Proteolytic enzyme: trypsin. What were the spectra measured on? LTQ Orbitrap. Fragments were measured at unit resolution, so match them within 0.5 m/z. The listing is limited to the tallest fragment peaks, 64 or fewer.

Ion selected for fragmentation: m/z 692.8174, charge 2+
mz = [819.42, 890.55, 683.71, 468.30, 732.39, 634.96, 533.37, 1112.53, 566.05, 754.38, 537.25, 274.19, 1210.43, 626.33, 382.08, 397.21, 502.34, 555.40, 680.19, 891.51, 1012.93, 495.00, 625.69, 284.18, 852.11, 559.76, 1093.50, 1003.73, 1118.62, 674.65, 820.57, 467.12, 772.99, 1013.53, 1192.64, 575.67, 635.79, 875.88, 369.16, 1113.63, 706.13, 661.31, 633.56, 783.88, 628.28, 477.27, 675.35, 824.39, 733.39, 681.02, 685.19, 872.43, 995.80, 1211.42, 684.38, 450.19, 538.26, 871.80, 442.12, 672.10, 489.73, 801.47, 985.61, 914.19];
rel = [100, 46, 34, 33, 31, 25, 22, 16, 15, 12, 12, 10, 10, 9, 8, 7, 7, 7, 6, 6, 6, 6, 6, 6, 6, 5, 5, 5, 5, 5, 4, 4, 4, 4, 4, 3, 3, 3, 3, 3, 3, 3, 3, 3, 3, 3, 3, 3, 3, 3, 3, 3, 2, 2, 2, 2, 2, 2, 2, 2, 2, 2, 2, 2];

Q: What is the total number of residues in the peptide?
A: The peptide is 12 residues long.

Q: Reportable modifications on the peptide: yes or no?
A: Reportable modification: yes; phosphorylation on S1 and carbamidomethylation on C9.

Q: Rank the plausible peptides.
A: S[+79.9663]VDLASAQC[+57.0215]VVR
Reliability: confident, 99%

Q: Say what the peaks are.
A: y7 819.42 | y8 890.55 | precursor-H2O++ 683.71 | b5-H3PO4 468.30 | y6 732.39 | y4 533.37 | b11-H3PO4 1112.53 | b5 566.05 | b8-H3PO4 754.38 | y2 274.19 | b11 1210.43 | b7-H3PO4 626.33 | b3 382.08 | b4-H3PO4 397.21 | y9++ 502.34 | b6-H3PO4 555.40 | y8 13C 891.51 | b3-H3PO4 284.18 | b10-H2O 1093.50 | y10 1118.62 | y7 13C 820.57 | a4 467.12 | b10-H3PO4 1013.53 | b11-H2O 1192.64 | b11-H3PO4 13C 1113.63 | b7-H2O 706.13 | y5 661.31 | b4-H2O 477.27 | a8 824.39 | y6 13C 733.39 | y8-H2O 872.43 | b11 13C 1211.42 | y7-H2O 801.47 | y9-H2O 985.61 | b9-H3PO4 914.19